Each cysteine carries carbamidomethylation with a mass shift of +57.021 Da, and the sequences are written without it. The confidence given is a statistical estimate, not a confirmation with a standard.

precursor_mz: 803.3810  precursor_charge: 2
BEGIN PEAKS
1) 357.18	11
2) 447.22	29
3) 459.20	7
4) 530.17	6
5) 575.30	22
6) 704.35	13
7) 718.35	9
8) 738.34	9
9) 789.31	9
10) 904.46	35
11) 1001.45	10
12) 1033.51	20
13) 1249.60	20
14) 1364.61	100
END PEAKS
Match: LQDSEESIEKPTTE
Assignment confidence: high, 99%
PTMs: none
Chemical formula: C66H108N16O30
Precursor mass error: +3.6 ppm
Bond coverage: 8 of 13
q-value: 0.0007
Neutral mass: 1604.747 Da
Peak annotations:
ion	m/z
b_3	357.18
y_4	447.22
y_5	575.30
y_6	704.35
b_7	789.31
y_8	904.46
y_9	1033.51
y_11	1249.60
y_12	1364.61

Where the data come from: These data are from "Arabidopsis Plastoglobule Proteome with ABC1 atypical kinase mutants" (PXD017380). Sample origin: Arabidopsis thaliana. Conditions of this sample: strain: Col-0; time: 2.5 weeks growth; medium: soil, 16 hour photoperiod. Proteins were proteolysed with trypsin. The mass spectrometer was Q Exactive.